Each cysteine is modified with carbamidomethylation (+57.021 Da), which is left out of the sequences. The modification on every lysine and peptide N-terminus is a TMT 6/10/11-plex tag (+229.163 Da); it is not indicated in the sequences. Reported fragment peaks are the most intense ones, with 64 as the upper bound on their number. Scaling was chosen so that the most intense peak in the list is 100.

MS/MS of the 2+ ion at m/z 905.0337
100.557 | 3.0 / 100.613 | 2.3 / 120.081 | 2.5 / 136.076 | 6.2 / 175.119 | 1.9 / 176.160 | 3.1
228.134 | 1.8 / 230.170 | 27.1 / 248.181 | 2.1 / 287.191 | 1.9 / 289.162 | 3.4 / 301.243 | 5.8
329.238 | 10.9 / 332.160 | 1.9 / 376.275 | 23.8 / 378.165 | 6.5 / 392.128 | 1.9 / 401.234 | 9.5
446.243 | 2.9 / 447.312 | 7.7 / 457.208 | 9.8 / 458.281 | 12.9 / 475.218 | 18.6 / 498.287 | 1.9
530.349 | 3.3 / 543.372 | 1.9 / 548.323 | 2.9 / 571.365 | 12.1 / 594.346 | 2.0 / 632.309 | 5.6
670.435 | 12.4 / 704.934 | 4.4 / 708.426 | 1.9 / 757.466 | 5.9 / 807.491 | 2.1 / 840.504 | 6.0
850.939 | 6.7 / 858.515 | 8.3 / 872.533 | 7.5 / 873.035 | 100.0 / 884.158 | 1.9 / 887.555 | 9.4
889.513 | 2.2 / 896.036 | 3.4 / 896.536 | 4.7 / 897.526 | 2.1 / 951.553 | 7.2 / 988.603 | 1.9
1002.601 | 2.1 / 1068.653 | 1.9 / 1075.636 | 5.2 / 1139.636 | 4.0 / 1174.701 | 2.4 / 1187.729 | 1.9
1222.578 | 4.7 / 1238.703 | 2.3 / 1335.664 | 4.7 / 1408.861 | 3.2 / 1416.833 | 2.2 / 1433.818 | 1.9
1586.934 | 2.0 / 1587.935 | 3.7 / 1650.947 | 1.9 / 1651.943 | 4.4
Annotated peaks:
y1	376.275
y2	447.312
y3	594.346
y6	951.553
y8	1139.636
y9	1238.703
b1	329.238
b2	458.281
b3	571.365
b4	670.435
b5	757.466
b6	858.515
b8	1068.653
y3-CH4SO	530.349
y6-CH4SO	887.555
y7-CH4SO	988.603
y8-CH4SO	1075.636
y9-CH4SO	1174.701
y11-CH4SO	1416.833
b6-H2O	840.504
a1	301.243
a3	543.372
parent-CH4SO^2+	873.035
parent-H2O^2+	896.036
immonium F	120.081
whole tag	230.170
parent-H2O^2+ isotope	896.536
First choice: VELVSTPLFM[Oxidation]AK
Certainty: 0.99
PTMs: oxidation on M10
Theoretical neutral mass: 1808.0523 Da
Precursor error: +0.3 ppm
Matched intensity: 66%
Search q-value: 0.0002
Neutral mass: 1808.053 Da

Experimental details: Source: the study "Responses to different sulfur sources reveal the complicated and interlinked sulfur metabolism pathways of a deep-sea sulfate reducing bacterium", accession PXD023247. Sample from Oceanidesulfovibrio marinus. Experimental condition: run type: fraction series; strain: CS1; material: cells. Digest: trypsin. The instrument in this experiment was Q Exactive Plus; ions were fragmented by HCD.